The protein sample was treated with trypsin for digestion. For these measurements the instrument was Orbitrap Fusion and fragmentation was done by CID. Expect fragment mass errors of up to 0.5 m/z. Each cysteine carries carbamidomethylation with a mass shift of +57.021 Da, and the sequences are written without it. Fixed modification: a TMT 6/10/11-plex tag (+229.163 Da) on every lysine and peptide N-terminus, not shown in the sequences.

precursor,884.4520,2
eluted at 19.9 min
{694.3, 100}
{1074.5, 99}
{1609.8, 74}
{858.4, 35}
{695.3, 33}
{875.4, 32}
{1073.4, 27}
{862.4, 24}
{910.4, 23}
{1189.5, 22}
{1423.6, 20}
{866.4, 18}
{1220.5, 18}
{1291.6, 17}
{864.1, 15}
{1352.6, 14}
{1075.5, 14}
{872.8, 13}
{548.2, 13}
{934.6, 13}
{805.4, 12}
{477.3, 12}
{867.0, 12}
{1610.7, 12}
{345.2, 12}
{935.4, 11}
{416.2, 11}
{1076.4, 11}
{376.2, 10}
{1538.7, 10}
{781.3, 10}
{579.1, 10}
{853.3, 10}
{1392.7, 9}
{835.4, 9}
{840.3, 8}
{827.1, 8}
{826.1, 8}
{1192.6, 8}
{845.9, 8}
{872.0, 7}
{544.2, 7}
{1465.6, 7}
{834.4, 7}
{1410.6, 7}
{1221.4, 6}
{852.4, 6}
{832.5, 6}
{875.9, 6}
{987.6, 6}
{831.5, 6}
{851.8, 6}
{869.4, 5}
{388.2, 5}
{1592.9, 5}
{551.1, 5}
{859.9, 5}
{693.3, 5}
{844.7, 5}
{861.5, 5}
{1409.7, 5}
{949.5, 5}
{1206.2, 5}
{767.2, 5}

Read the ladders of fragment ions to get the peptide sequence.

The precursor appears at m/z 884.4520 with charge 2+; its neutral mass is 1766.889 Da.

Take water plus a proton (19.018) as the start and read the y series from the C-terminus:
y1 376.2: +357.2 = K(+229.16)
y2 477.3: +101.1 = T
y3 548.2: +70.9 = A
y5 858.4: +310.2 = a gap that could be F + Y, or M(+15.99) + Y
y6 987.6: +129.2 = E
y7 1074.5: +86.9 = S
y8 1189.5: +115.0 = D
y9 1352.6: +163.1 = Y
y10 1423.6: +71.0 = A
Final y -> MH+: 344.3 = D with the terminal +229.16

b-ion series, N-terminus onward, starting at 1.007 (a proton):
b1 345.2: +344.2 = D with the terminal +229.16
b2 416.2: +71.0 = A
b3 579.1: +162.9 = Y
b4 694.3: +115.2 = D
b5 781.3: +87.0 = S
b6 910.4: +129.1 = E
b7 1073.4: +163.0 = Y
b8 1220.5: +147.1 = F
b9 1291.6: +71.1 = A
b10 1392.7: +101.1 = T
Mass difference, last b ion to MH+ minus H2O: 357.2 = K(+229.16)

The match is DAYDSEYFATK (calculated mass 1766.877 Da).

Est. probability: 0.99
Peak labels:
345.2 b1
376.2 y1
388.2 a2
416.2 b2
477.3 y2
548.2 y3
551.1 a3
579.1 b3
694.3 b4
781.3 b5
858.4 y5
875.4 precursor-H2O^2
910.4 b6
987.6 y6
1073.4 b7
1074.5 y7
1075.5 y7 13C
1189.5 y8
1192.6 a8
1220.5 b8
1221.4 b8 13C
1291.6 b9
1352.6 y9
1392.7 b10
1423.6 y10